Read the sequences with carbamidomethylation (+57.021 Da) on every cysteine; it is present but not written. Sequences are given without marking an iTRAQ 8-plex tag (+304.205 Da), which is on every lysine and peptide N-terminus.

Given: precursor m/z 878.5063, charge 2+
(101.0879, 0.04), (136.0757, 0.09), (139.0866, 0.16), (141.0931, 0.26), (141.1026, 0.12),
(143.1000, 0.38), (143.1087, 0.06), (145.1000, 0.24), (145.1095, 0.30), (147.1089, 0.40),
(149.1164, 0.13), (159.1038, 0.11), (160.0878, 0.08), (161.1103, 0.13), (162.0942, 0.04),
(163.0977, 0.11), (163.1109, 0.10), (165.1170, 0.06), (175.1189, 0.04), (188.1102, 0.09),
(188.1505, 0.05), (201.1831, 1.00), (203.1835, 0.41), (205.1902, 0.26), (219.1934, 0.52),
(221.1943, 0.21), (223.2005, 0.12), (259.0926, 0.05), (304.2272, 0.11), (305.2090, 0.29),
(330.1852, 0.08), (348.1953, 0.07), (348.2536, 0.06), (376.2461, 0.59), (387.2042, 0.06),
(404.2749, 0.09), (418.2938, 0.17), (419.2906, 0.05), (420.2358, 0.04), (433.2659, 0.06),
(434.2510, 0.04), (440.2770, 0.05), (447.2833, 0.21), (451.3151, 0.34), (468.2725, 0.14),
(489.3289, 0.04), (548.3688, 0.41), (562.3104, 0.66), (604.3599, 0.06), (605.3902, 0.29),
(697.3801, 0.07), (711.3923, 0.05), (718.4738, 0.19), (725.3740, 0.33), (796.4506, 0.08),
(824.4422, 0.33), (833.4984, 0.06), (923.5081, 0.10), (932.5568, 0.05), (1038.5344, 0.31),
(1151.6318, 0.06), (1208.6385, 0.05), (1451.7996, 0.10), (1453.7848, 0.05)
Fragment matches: 136.0757 is immonium Y, 305.2090 is whole tag, 348.2536 is a(1), 376.2461 is b(1), 419.2906 is a(2), 447.2833 is b(2), 451.3151 is y(1), 548.3688 is y(2), 562.3104 is b(3), 605.3902 is y(3), 697.3801 is a(4), 718.4738 is y(4), 725.3740 is b(4), 796.4506 is a(5), 824.4422 is b(5), 833.4984 is y(5), 923.5081 is b(6), 932.5568 is y(6), 1038.5344 is b(7), 1151.6318 is b(8), 1208.6385 is b(9)
Candidate: AADYVVDIGPK
Probability correct: 99%
Elemental formula: C66[13C]14H130N18[15N]2O23 | Share of listed intensity explained: 41% | Bonds covered: 10 of 10 | Protein match: UvrABC system protein A (uvrA, B0JMD4) | Measured neutral mass: 1754.998 Da

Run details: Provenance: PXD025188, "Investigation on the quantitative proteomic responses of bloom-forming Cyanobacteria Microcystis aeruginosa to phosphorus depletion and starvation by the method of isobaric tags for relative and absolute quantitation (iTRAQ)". The material is from Microcystis aeruginosa. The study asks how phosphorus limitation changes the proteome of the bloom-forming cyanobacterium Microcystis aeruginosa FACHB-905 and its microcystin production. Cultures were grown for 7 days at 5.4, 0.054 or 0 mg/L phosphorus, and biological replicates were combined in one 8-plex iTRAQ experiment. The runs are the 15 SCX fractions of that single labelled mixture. Conditions of this sample: strain: FACHB-905; material: cells; medium: BG-11 with varied phosphorus; time: 7 days; mixed conditions: phosphorus 5.4 mg/L (2 replicates), 0.054 mg/L (3 replicates), 0 mg/L (3 replicates); fraction: SCX fraction 6. Proteolysis: trypsin. Fragmentation by HCD; spectra measured on Q Exactive HF.